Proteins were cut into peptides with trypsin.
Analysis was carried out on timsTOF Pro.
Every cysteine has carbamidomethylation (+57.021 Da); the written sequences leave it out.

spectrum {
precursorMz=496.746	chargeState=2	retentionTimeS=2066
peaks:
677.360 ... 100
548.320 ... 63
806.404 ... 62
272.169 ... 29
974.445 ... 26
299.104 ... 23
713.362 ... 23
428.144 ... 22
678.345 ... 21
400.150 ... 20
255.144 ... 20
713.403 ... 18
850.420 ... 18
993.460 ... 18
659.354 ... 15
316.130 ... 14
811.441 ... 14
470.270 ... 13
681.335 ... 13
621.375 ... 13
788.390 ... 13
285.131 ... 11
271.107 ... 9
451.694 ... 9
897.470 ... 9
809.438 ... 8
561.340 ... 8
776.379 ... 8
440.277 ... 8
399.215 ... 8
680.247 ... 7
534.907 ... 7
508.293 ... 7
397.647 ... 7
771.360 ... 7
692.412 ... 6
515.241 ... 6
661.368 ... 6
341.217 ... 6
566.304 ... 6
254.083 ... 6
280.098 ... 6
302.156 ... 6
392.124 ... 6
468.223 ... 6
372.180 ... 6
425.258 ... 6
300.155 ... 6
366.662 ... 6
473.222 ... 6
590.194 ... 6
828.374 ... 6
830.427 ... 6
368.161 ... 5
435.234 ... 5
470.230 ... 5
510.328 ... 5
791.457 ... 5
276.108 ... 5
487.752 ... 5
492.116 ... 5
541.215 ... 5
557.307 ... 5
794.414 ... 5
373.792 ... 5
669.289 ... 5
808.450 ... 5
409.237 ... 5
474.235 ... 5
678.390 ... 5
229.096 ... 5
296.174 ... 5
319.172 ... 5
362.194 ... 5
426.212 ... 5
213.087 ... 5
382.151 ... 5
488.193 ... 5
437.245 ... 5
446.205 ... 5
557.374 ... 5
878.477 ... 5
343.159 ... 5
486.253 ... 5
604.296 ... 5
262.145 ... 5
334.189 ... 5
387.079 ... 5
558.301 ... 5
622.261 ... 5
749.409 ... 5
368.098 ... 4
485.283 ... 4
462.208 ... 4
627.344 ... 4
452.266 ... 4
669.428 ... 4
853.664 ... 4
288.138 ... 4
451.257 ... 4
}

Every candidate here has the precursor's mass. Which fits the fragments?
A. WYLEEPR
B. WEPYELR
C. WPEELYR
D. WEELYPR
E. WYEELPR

D, peptide WEELYPR.

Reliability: high, 99%
Peaks accounted for:
255.14,y2-NH3
272.17,y2
288.14,a2
316.13,b2
435.23,y3
548.32,y4
659.35,y5-H2O
677.36,y5
788.39,y6-H2O
806.40,y6